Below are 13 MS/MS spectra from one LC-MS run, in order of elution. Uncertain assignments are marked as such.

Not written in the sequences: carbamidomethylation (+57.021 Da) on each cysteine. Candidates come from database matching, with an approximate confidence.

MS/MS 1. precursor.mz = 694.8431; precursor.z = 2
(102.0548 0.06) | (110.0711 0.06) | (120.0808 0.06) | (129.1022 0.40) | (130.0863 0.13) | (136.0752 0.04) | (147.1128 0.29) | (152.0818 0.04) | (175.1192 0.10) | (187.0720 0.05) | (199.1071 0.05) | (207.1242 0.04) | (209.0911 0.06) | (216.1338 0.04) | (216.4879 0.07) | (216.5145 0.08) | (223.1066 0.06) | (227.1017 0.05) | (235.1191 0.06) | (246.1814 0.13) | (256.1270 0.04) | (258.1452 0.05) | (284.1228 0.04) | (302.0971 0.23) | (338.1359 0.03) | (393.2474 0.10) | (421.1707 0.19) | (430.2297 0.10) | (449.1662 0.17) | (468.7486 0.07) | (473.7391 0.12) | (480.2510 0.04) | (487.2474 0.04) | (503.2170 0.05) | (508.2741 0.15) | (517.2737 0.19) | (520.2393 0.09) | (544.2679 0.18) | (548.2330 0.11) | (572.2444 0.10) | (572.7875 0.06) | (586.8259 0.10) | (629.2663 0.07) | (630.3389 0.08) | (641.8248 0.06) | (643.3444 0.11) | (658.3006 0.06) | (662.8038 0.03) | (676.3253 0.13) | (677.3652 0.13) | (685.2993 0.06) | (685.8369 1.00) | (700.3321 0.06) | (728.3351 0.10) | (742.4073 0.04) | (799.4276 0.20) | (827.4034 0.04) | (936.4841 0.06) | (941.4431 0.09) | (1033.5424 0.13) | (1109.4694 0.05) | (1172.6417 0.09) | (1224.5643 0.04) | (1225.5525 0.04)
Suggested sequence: EPEPHGVVGGPGEK, probability 0.99
Mods: none | Explained intensity: 61% | Bond coverage: 10 of 13 | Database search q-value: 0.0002
Explained peaks:
- a1, 102.05
- imm. H, 110.07
- y1-18, 129.10
- y1-17, 130.09
- y1, 147.11
- int(GE), 187.07
- a2, 199.11
- int(PH-28), 207.12
- b2-18, 209.09
- b2, 227.10
- int(PH), 235.12
- y2-18, 258.15
- int(PGE), 284.12
- b3-18, 338.14
- y4, 430.23
- y10^2+, 468.75
- y5, 487.25
- y11-18^2+, 508.27
- y11^2+, 517.27
- y6, 544.27
- b5-18, 572.24
- y12-18^2+, 572.79
- b6-18, 629.27
- y7, 643.34
- precursor-18^2+, 685.84
- b7-18, 728.34
- y8, 742.41
- y9, 799.43
- b8-18, 827.40
- y10, 936.48
- b10-18, 941.44
- y11, 1033.54
- b13-18, 1224.56

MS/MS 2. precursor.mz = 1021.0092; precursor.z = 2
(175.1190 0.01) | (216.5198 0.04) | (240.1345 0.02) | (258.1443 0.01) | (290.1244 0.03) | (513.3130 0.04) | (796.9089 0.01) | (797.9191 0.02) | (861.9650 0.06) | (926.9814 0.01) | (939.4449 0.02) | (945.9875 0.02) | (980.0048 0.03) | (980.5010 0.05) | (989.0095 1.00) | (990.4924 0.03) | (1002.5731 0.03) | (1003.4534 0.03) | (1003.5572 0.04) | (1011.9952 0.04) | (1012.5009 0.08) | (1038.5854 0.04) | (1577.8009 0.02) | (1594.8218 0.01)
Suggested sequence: [Acetyl]-M[Oxidation]EKPAASTEPQGSRPALGR, probability 0.90
Mods: acetylation on the N-terminus and oxidation on M1 | Explained intensity: 82% | Bond coverage: 5 of 18 | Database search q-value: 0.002
Explained peaks:
- y1, 175.12
- int(PAA), 240.13
- y5, 513.31
- y16^2+, 797.92
- y17^2+, 861.97
- b9-64, 939.44
- precursor-64^2+, 989.01
- b9, 1003.45
- precursor-18^2+, 1012.00
- precursor-17^2+, 1012.50
- y10, 1038.59
- y16-17, 1577.80
- y16, 1594.82

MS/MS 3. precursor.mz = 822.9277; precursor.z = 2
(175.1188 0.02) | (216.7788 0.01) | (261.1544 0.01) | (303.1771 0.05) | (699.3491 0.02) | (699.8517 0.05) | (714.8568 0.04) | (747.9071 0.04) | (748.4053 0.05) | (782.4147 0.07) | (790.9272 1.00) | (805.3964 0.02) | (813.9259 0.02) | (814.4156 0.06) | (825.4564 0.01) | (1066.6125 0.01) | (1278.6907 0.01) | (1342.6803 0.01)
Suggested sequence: RELQQAVLQM[Oxidation]EQR, probability 0.90
Mods: oxidation on M10 | Explained intensity: 78% | Bond coverage: 3 of 12 | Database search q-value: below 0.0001
Explained peaks:
- y1, 175.12
- y2, 303.18
- precursor-64^2+, 790.93
- precursor-18^2+, 813.93
- precursor-17^2+, 814.42
- b7, 825.46
- b11, 1342.68

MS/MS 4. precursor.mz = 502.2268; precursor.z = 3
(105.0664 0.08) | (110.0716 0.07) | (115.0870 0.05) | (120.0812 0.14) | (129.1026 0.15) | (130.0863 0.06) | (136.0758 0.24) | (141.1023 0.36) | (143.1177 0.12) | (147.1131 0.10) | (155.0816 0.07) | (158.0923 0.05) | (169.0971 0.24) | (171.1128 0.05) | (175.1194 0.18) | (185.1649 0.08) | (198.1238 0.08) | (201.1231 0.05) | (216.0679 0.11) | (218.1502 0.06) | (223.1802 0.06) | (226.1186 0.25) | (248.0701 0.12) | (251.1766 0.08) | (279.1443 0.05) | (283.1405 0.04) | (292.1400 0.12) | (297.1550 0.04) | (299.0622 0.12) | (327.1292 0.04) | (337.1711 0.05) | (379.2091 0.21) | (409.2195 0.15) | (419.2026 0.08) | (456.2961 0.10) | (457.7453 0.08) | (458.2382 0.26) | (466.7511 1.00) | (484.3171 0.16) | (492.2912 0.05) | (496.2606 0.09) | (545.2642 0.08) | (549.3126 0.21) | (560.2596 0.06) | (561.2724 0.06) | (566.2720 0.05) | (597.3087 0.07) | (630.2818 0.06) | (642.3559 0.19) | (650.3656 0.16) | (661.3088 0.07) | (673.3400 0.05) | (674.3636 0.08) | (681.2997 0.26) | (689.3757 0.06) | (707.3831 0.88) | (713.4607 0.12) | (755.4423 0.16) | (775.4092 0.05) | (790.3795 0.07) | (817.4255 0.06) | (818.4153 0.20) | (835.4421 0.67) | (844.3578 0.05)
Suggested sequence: RFDFDYTTM[Oxidation]HR, probability 0.90
Mods: oxidation on M9 | Explained intensity: 15% | Bond coverage: 6 of 10 | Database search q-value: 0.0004
Explained peaks:
- imm. H, 110.07
- imm. F, 120.08
- imm. Y, 136.08
- y1-17, 158.09
- y1, 175.12
- b3, 419.20
- y4-64, 496.26
- y4, 560.26
- b4, 566.27
- y5-64, 597.31
- y5, 661.31
- b5, 681.30
- b6, 844.36

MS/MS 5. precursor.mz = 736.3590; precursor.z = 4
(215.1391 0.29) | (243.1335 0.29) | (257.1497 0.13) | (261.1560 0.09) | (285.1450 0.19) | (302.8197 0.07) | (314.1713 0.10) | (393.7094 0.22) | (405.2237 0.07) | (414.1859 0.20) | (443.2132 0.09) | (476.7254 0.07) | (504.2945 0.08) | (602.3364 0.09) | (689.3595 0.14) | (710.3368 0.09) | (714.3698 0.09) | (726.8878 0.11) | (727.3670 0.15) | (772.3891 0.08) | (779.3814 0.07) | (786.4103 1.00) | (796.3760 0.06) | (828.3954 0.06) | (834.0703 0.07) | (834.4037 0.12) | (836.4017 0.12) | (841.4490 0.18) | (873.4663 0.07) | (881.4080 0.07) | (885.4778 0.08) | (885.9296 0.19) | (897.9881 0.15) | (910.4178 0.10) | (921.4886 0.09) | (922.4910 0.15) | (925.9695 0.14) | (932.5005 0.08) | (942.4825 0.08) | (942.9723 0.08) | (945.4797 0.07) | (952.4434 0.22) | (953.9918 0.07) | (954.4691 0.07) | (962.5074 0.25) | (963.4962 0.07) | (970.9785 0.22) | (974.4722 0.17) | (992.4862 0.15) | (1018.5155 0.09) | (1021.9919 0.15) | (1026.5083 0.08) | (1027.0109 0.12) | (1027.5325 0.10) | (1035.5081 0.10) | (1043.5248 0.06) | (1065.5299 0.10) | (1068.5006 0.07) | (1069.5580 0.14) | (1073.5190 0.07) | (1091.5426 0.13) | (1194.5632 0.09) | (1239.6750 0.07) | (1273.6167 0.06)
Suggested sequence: LEAELGNM[Oxidation]QGLVEDFKNKYEDEINK, probability 0.99
Mods: oxidation on M8 | Explained intensity: 28% | Bond coverage: 12 of 24 | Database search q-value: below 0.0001
Explained peaks:
- a2, 215.14
- b2, 243.13
- y2, 261.16
- b3, 314.17
- b4, 443.21
- b7-17, 710.34
- y11^2+, 714.37
- b7, 727.37
- y20^3+, 796.38
- y21^3+, 834.07
- y21^3+ isotope, 834.40
- y13^2+, 836.40
- y14^2+, 885.93
- y7, 910.42
- y15^2+, 942.48
- y16^2+, 970.98
- y17-17^2+, 1026.51
- y17-17^2+ isotope, 1027.01
Another precursor seems to contribute: GPHLVQSDGTVPFWAHAGNAIPSADQIR (4+, m/z 736.12): b4 405.22, b5 504.29, y6 689.36, y7 786.41, b10 992.49, b11 1091.54

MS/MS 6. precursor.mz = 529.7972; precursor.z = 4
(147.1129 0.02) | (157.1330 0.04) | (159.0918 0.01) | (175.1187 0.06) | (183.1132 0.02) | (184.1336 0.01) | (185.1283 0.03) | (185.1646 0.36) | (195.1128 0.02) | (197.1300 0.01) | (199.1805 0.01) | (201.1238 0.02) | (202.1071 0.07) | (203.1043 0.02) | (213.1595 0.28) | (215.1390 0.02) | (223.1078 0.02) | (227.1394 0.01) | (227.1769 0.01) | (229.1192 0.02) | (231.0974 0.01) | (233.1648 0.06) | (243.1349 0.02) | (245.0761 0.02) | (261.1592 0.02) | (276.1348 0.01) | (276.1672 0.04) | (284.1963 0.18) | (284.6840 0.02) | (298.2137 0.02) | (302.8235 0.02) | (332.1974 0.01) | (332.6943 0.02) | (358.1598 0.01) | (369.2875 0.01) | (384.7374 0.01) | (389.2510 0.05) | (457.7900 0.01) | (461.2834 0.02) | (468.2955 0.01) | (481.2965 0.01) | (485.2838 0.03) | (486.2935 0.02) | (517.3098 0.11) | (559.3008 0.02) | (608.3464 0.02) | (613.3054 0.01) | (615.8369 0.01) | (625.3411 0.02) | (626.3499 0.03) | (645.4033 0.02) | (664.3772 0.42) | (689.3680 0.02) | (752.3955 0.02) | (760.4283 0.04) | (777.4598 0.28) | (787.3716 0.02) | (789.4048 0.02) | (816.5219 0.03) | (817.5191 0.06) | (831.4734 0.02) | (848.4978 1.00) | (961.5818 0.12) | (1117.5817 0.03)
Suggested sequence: EKAPSIIFIDELDAIGTKR, probability 0.90
Mods: none | Explained intensity: 6% | Bond coverage: 8 of 18 | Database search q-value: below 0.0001
Explained peaks:
- y1, 175.12
- y4, 461.28
- y10^2+, 559.30
- y11^2+, 615.84
- b6, 626.35
- y6, 645.40
- y12^2+, 689.37
- y7, 760.43
- y10, 1117.58

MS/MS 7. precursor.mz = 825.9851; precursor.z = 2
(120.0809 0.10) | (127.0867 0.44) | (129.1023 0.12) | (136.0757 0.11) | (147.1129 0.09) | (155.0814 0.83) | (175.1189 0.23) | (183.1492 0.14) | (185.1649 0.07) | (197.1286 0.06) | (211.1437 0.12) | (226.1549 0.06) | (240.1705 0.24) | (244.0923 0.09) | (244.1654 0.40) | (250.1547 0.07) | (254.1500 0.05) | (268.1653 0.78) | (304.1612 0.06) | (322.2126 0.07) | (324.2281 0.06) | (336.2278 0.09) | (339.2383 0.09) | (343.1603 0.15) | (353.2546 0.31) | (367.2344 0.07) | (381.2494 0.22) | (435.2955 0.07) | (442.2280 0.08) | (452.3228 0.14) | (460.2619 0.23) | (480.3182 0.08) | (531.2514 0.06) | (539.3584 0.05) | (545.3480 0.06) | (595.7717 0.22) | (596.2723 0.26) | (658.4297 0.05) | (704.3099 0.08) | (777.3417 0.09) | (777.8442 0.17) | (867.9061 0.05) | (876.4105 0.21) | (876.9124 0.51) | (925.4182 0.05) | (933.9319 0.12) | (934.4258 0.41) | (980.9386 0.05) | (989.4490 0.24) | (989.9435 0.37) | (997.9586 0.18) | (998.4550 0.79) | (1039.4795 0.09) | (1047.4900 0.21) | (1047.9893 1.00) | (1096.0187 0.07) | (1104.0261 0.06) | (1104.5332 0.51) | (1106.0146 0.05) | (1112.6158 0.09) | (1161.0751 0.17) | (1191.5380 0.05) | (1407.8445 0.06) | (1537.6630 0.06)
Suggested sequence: KGIFVIGFSYPVVPK, probability 0.90
Mods: none | Explained intensity: 9% | Bond coverage: 5 of 14 | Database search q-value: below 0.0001
Explained peaks:
- imm. F, 120.08
- y1-18, 129.10
- imm. Y, 136.08
- y1, 147.11
- y2-18, 226.15
- y2, 244.17
- y5, 539.36
- b5, 545.35
- b6, 658.43
- b10, 1112.62

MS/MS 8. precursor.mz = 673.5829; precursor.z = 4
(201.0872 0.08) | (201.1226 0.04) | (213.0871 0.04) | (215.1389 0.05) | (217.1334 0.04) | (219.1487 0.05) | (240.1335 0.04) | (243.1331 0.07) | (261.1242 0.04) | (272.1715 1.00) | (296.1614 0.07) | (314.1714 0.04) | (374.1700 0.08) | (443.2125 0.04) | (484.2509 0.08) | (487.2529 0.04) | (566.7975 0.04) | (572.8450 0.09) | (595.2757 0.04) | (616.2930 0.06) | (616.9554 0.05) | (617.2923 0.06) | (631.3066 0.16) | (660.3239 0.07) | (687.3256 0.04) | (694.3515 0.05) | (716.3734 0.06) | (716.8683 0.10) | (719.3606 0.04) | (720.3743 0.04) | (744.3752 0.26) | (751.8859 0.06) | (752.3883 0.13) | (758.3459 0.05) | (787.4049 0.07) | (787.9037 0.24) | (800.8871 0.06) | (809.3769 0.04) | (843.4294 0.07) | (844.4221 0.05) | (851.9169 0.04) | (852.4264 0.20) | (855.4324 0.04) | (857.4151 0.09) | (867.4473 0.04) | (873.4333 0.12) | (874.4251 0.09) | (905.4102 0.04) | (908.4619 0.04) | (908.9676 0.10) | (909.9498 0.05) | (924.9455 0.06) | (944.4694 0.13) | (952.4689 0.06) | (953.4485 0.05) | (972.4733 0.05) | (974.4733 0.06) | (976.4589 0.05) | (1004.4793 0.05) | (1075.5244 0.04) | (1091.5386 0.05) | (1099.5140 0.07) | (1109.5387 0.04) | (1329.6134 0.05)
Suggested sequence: KEPFELEAFYTNLHEVPYPDPR, probability 0.99
Mods: none | Explained intensity: 61% | Bond coverage: 11 of 21 | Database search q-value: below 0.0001
Explained peaks:
- int(EA), 201.09
- int(PD), 213.09
- int(EL-28), 215.14
- b2-18, 240.13
- int(EL), 243.13
- int(PY), 261.12
- y2, 272.17
- int(LEA-18), 296.16
- int(LEA), 314.17
- int(EPF), 374.17
- int(ELEA), 443.21
- y4, 484.25
- int(PFEL), 487.25
- int(PFELE), 616.29
- b15^3+, 616.96
- b15^3+ isotope, 617.29
- b5, 631.31
- y11-17^2+, 660.32
- y12^2+, 719.36
- y6, 744.38
- y13^2+, 800.89
- y7, 843.43
- b14-17^2+, 851.92
- b7-18, 855.43
- b7, 873.43
- y14^2+, 874.43
- y15^2+, 909.95
- b15^2+, 924.95
- b8, 944.47
- y8, 972.47
- b16^2+, 974.47
- b9, 1091.54
- y9, 1109.54

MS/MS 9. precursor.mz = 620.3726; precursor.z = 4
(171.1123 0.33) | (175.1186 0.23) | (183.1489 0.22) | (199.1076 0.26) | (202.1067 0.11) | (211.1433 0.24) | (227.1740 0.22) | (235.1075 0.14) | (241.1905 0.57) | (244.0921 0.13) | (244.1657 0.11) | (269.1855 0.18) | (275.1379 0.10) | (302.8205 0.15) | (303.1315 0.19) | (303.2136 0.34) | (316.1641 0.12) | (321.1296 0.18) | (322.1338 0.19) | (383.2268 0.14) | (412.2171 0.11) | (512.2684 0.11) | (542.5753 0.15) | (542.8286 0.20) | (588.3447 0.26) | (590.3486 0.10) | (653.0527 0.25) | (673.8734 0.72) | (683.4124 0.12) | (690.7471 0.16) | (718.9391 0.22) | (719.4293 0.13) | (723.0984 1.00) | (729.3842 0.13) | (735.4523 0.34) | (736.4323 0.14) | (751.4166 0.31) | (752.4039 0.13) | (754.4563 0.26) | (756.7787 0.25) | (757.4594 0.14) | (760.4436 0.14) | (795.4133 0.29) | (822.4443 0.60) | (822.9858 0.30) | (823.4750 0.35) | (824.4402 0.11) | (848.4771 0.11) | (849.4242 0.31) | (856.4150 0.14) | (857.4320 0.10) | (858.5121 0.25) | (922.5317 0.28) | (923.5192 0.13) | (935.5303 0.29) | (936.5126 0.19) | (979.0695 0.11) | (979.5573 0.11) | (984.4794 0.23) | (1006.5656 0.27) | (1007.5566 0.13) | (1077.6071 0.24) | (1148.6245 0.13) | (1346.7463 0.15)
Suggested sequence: IPTPLLQAHAAAQALLRPLVAGTR, probability 0.90
Mods: none | Explained intensity: 30% | Bond coverage: 11 of 23 | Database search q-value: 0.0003
Explained peaks:
- y1, 175.12
- a2, 183.15
- b2, 211.14
- y3-17, 316.16
- y21^4+, 542.58
- y21^4+ isotope, 542.83
- y19^3+, 653.05
- y13^2+, 683.41
- y20^3+, 690.75
- y14^2+, 718.94
- y21^3+, 723.10
- y15^2+, 754.46
- y22^3+, 756.78
- y16^2+, 822.99
- y17^2+, 858.51
- y18^2+, 922.53
- y19^2+, 979.07

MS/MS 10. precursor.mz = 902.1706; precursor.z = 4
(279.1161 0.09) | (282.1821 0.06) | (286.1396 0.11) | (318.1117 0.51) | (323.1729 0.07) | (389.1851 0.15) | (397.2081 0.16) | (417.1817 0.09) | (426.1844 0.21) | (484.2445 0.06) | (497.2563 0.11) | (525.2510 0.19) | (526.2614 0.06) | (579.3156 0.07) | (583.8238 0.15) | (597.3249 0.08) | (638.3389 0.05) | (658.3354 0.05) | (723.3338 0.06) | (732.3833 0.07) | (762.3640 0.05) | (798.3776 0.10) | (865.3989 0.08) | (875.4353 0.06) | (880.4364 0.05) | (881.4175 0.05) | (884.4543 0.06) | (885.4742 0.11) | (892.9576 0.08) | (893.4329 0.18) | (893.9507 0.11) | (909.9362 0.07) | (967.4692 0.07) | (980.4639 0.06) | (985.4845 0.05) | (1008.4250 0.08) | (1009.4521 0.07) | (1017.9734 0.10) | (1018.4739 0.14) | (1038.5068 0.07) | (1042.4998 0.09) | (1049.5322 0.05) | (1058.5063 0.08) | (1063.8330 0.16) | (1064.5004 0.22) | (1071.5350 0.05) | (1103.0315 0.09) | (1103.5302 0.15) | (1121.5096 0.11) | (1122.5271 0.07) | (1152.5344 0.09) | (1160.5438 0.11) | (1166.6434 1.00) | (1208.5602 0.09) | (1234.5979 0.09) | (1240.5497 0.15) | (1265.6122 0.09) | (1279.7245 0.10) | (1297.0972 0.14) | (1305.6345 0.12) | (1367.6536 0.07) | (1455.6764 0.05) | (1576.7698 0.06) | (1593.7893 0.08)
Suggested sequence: MGEVPLADSILCDGLTDAFHNYHM[Oxidation]GITAENVAK, probability 0.90
Mods: oxidation on M24 | Explained intensity: 39% | Bond coverage: 10 of 32 | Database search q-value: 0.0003
Explained peaks:
- int(PLA), 282.18
- int(GEV), 286.14
- b3, 318.11
- a4, 389.19
- int(PLAD), 397.21
- b4, 417.18
- int(PLADS), 484.24
- int(PLADSI), 597.32
- y13-18^2+, 723.33
- y7, 732.38
- y15-18^2+, 865.40
- y9-17, 885.47
- y16^2+, 909.94
- y18-17^2+, 1009.45
- y18^2+, 1017.97
- y18^2+ isotope, 1018.47
- y10, 1049.53
- y29^3+, 1063.83
- y20^2+, 1103.03
- y20^2+ isotope, 1103.53
- y21^2+, 1160.54
- y22-64^2+, 1208.56
- y22^2+, 1240.55
- y23^2+, 1297.10

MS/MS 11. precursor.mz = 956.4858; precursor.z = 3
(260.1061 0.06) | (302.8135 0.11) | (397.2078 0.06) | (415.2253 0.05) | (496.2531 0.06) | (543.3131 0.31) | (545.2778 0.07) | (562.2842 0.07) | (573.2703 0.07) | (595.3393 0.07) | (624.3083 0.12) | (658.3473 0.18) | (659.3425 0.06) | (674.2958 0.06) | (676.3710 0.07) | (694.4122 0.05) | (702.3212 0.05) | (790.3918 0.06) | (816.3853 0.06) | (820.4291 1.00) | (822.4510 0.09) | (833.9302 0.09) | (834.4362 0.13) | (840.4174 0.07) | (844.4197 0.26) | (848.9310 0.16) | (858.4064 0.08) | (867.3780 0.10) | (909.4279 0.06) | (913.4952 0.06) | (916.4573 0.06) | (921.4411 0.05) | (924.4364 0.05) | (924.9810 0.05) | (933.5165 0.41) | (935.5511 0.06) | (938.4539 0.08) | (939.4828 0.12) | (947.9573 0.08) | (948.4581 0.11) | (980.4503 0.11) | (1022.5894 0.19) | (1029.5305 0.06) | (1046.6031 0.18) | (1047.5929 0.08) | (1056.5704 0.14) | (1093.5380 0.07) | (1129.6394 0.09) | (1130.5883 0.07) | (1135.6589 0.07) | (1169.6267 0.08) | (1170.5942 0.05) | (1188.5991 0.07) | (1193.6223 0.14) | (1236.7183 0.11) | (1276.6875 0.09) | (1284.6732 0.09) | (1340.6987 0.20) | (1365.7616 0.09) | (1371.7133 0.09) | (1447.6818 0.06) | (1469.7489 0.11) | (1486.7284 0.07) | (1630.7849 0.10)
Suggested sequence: EKEDKGQESVGSEVETLSIQVTSLFK, probability 0.90
Mods: none | Explained intensity: 10% | Bond coverage: 8 of 25 | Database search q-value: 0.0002
Explained peaks:
- y5, 595.34
- y6, 694.41
- b13^2+, 702.32
- b15^2+, 816.39
- y8, 935.55
- y9, 1022.59
- y10, 1135.66
- y11, 1236.72
- y12, 1365.76
Another precursor seems to contribute: LAMQEFM[Oxidation]ILPVGASSFR (2+, m/z 956.99): y4 496.25, b5 573.27, y6 624.31, y8 820.43, b7 867.38, y9 933.52, b8 980.45, y10 1046.60, b9 1093.54, y12 1340.70, y13 1469.75

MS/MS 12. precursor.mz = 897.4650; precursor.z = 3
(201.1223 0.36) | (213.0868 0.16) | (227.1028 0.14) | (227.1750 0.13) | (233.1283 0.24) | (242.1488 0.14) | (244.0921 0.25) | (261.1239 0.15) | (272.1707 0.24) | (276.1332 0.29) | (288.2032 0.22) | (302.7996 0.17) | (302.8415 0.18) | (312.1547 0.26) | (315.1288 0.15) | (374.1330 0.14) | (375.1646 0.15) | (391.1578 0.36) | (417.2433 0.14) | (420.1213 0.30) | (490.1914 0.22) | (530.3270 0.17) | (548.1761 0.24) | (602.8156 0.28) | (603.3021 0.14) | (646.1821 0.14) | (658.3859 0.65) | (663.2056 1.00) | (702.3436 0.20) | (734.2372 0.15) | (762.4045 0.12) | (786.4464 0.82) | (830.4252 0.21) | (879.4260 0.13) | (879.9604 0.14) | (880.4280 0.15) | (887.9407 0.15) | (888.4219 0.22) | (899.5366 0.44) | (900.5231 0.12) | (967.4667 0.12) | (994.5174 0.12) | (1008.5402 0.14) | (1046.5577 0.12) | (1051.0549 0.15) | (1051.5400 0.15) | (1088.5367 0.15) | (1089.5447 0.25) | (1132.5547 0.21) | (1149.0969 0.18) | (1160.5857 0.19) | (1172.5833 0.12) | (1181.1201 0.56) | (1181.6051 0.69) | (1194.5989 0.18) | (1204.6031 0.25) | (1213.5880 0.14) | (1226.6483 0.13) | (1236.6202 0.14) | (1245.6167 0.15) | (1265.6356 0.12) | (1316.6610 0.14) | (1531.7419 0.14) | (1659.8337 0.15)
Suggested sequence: VTEPYNDLVKEELNM[Oxidation]IQGALELR, probability 0.99
Mods: oxidation on M15 | Explained intensity: 41% | Bond coverage: 14 of 22 | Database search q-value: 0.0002
Explained peaks:
- b2, 201.12
- int(GAL), 242.15
- y2, 288.20
- b3-18, 312.15
- int(PYN), 375.16
- y3, 417.24
- int(PYND), 490.19
- y4, 530.33
- y6, 658.39
- int(PYNDLV), 702.34
- y7, 786.45
- y14^2+, 830.43
- y15^2+, 879.96
- y8, 899.54
- y9, 1046.56
- y18^2+, 1051.05
- y20-64^2+, 1149.10
- y10, 1160.59
- y20-17^2+, 1172.58
- y20^2+, 1181.12
- y21-18^2+, 1236.62
- y21^2+, 1245.62
- y13, 1531.74
- y14, 1659.83

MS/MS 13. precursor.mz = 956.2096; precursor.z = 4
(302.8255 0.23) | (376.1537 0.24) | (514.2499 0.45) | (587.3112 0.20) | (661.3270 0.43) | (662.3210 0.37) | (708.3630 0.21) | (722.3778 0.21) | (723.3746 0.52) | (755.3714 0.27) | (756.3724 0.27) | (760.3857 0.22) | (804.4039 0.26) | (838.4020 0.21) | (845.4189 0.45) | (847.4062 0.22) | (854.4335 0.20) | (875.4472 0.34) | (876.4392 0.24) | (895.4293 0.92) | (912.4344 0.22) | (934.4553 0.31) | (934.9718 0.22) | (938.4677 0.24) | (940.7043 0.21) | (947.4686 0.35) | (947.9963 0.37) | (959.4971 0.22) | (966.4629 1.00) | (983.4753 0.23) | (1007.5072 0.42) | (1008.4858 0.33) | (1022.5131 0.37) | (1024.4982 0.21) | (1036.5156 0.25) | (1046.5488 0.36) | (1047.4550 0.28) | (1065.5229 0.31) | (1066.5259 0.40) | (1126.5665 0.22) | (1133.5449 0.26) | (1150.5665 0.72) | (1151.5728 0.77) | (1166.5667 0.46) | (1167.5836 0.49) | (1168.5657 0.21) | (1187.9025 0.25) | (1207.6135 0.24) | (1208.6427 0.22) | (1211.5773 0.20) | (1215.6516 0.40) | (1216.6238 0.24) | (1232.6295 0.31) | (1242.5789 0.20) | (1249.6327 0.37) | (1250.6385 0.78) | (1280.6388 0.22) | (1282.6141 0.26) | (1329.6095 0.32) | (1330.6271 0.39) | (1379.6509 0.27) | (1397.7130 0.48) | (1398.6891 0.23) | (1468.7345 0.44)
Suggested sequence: M[Oxidation]LDAEDIVNTARPDEKAIMTYVSSFYHAFSGAQK, probability 0.75 or MLDAEDIVNTARPDEKAIM[Oxidation]TYVSSFYHAFSGAQK, probability 0.15
Too few site-determining ions to place the modification firmly.
Explained peaks (top candidate):
- b3, 376.15
- y7, 708.36
- y15-17^2+, 838.40
- y8, 845.42
- y16^2+, 912.43
- b17-18^2+, 934.46
- y9, 1008.49
- b19^2+, 1065.52
- y32^3+, 1187.90
- y11, 1242.58
- y12, 1329.61
- b25-18^2+, 1398.69

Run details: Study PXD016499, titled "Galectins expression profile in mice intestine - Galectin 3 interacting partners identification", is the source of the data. The specimen is from Mus musculus. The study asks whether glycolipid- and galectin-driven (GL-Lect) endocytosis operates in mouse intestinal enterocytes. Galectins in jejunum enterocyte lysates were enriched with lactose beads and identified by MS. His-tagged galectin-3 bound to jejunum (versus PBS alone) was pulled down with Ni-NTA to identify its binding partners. Recorded for this sample: strain: C57BL/6; material: jejunum enterocytes. Enzyme used for proteolysis: trypsin. The technique used to fragment the peptides was HCD.